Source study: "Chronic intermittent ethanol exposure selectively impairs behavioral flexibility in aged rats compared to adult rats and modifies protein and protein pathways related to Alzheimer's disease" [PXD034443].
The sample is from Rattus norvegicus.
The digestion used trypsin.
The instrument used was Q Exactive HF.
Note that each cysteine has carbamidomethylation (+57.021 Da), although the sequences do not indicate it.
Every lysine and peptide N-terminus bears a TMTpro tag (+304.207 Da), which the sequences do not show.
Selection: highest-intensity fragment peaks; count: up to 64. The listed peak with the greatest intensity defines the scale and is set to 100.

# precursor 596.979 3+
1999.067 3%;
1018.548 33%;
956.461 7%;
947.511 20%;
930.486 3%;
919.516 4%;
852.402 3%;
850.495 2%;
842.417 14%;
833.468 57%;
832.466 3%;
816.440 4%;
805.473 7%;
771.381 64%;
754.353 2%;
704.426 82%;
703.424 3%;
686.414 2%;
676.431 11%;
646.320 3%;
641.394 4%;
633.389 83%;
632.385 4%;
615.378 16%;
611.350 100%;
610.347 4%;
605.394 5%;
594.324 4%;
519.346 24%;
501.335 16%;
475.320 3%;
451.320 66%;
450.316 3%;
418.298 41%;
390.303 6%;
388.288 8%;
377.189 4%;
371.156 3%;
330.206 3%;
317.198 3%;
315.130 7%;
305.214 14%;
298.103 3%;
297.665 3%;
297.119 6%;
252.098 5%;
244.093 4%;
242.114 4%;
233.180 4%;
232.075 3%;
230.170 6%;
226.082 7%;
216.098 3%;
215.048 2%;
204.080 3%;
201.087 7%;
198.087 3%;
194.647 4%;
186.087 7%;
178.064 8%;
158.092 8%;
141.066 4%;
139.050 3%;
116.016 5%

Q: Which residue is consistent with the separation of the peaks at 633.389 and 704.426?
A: Delta = 71.037; match: alanine (A) (residue mass 71.037).

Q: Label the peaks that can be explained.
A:
  451.32 y1 +K
  611.35 y2 +C
  771.38 y3 +C
  842.42 y4 +A
  956.46 y5 +N
  418.30 b1 +L
  519.35 b2 +T
  633.39 b3 +N
  704.43 b4 +A
  833.47 b5 +E
  947.51 b6 +N
  1018.55 b7 +A
  594.32 y2-17
  297.67 y2-17^2
  754.35 y3-17
  501.34 b2-18
  615.38 b3-18
  686.41 b4-18
  816.44 b5-17
  930.49 b6-17
  390.30 a1
  605.39 a3
  676.43 a4
  805.47 a5
  919.52 a6
  158.09 int NA-28
  186.09 int NA
  198.09 int TN-18
  201.09 int AE
  204.08 int AC-28
  216.10 int TN
  226.08 int EN-18
  232.08 int AC
  244.09 int EN
  297.12 int NAE-18
  315.13 int NAE
  305.21 intact tag

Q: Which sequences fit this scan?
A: LTNAENACCK - 99%